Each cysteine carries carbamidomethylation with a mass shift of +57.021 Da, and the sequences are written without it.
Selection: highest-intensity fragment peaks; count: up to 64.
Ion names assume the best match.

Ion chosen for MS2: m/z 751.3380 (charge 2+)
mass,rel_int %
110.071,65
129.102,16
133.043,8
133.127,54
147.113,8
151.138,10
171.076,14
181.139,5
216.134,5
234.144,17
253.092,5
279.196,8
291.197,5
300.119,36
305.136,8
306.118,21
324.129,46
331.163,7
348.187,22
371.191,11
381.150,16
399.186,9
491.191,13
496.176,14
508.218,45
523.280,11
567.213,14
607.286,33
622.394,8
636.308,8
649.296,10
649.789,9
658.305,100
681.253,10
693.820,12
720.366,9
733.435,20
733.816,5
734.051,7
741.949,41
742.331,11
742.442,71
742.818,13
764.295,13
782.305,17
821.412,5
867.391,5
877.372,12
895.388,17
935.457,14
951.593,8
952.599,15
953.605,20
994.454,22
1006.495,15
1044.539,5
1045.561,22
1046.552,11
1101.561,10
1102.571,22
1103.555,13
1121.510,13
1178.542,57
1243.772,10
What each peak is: 110.071 = imm. H, 129.102 = y1-H2O+, 133.043 = imm. C(cam), 147.113 = y1+, 216.134 = y2-H2O+, 234.144 = y2+, 306.118 = b3-H2O+, 324.129 = b3+, 331.163 = y3-NH3+, 348.187 = y3+, 381.150 = b4+, 491.191 = y4-NH3+, 496.176 = b5+, 508.218 = y4+, 567.213 = b6+, 607.286 = y5+, 649.296 = y12-H2O++, 649.789 = y12-NH3++, 658.305 = y12++, 681.253 = b7+, 693.820 = y13++, 720.366 = y6+, 742.331 = p-H2O++, 742.818 = p-NH3++, 764.295 = b8-H2O+, 782.305 = b8+, 821.412 = y7+, 867.391 = a9+, 877.372 = b9-H2O+, 895.388 = b9+, 935.457 = y8+, 994.454 = b10+, 1006.495 = y9+, 1121.510 = y10+, 1178.542 = y11+
Potential peptides:
  N(deam)AHGDANTIVCNSK, firm
Formula: C59H96N20O24S | Matched intensity: 60% | Source protein: Galectin-1 (LGALS1, P09382) | Residues: 51-64 | Neutral mass: 1500.661 Da | Order not shown by the fragments: none

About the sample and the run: Sample from Homo sapiens. Sample conditions: strain: HCA2-hTert; material: primary fibroblasts; genotype: wild type; treatment: heavy SILAC labeling (13C6 Arg, 13C6 Lys); time: 4 days of labeling; medium: SILAC MEM with 15% dialyzed FBS; setting: confluent quiescent culture; fraction: 2. Dissociation method: HCD.